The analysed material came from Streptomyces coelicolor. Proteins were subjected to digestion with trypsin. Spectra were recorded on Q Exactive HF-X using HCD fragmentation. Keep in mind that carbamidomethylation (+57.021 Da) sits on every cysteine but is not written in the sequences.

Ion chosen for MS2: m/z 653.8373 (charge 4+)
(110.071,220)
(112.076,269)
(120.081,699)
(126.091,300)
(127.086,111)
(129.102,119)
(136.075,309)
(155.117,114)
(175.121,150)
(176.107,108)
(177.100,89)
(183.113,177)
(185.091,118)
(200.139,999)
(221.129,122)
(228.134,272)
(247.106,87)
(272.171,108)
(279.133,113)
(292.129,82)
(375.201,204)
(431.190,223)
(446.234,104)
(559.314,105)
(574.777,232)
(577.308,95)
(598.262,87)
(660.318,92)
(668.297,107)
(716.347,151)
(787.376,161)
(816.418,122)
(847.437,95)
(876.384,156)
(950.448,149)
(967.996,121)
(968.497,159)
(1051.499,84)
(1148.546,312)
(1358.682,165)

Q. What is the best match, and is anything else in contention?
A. NLFTTTPAK(+42.01)HTPLPTYAFQHER
Confidence: confident, 99%
Other possibilities: none found

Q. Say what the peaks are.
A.
110.071 imm H
120.081 imm F
126.091 imm K(ac)-17
136.075 imm Y
175.121 y1
200.139 a2
228.134 b2
375.201 b3
574.777 y9^2
577.308 int PAK(+42.01)HT
716.347 y5
787.376 y6
950.448 y7
967.996 y16^2
968.497 y16^2 isotope
1051.499 y8
1148.546 y9
1358.682 y11